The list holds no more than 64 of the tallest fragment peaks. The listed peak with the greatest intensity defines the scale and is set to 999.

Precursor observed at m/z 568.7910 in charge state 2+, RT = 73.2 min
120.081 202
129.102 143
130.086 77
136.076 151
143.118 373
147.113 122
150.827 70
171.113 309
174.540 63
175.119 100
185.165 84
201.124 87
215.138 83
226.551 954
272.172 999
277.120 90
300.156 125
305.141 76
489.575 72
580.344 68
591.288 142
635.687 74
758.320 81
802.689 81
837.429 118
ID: GLEFVGFDPR
Probability: 0.99
Modified residues: none
Theoretical neutral mass: 1135.5662 Da
Share of listed intensity explained: 52%
Cleavages seen: 5 of 9
Explained peaks:
  175.119 y1
  272.172 y2
  591.288 y5
  837.429 y7
  171.113 b2
  300.156 b3
  143.118 a2
  277.120 EF internal
  120.081 imm. F

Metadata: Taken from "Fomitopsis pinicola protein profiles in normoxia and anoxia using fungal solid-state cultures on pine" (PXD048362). The biological source of the sample is Fomitopsis pinicola. Digest: trypsin. Acquisition was done on Orbitrap Exploris 480.